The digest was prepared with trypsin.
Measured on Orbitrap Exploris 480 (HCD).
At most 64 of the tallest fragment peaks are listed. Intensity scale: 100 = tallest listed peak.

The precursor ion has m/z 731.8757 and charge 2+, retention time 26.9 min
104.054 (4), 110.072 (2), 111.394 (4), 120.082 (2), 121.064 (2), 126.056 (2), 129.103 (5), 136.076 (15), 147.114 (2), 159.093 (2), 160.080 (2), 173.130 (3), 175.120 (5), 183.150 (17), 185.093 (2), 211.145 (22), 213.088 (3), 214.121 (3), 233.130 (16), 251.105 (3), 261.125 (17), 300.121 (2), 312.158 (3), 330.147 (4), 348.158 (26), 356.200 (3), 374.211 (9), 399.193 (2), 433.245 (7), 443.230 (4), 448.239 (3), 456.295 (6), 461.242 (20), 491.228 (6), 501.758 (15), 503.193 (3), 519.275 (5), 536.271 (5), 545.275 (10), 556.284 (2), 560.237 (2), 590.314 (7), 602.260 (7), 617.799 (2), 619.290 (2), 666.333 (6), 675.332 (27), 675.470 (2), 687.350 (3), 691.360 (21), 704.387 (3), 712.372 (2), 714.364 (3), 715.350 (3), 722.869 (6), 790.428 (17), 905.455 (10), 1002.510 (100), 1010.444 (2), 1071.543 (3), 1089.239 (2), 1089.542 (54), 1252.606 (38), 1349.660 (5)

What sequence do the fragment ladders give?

The precursor, m/z 731.8757 with charge state 2+, has neutral mass 1461.737 Da.

From the C-terminus, the y series, with water plus one proton (19.018) as its origin:
y1 175.120: +156.102 = R
y? 448.239: +273.119 = tentatively S + W, order unknown
y? 519.275: +71.036 = A
y? 590.314: +71.039 = A
y? 691.360: +101.046 = T
y? 790.428: +99.068 = V
y? 905.455: +115.027 = D
y? 1002.510: +97.055 = P
y? 1089.542: +87.032 = S
y? 1252.606: +163.064 = Y
y? 1349.660: +97.054 = P
Interval from the last y ion to the full peptide (MH+): 113.08 = L/I

b fragments, read from the N-terminus, starting with one proton (1.007):
b2 211.145: +210.138 = tentatively L/I + P, order unknown
b3 374.211: +163.066 = Y
b4 461.242: +87.031 = S

Partial sequence: LPYSPDVTAA<273.119>R. Read L as L or I.

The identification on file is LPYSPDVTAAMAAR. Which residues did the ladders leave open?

- MAA: calculated 273.115, observed 273.119
Whole peptide: calculated 1461.729 Da, measured 1461.737.

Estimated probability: 99%
Annotation:
ion	m/z
M immonium	104.054
Y immonium	136.076
y1	175.120
a2	183.150
internal-SP	185.093
b2	211.145
internal-PD	213.088
internal-PY-CO	233.130
internal-YS	251.105
internal-PY	261.125
internal-SPD	300.121
internal-PDV	312.158
internal-PYS-H2O	330.147
internal-PYS	348.158
b3-H2O	356.200
b3	374.211
a4	433.245
b4-H2O	443.230
y4	448.239
b4	461.242
y10++	501.758
y5	519.275
y11-H2O++	536.271
y11++	545.275
internal-PYSPD	560.237
y6	590.314
y12-H2O++	617.799
y13-H2O++	666.333
y13++	675.332
y7	691.360
parent-H2O++	722.869
y8	790.428
y9	905.455
y10	1002.510
y11	1089.542
y12	1252.606
y13	1349.660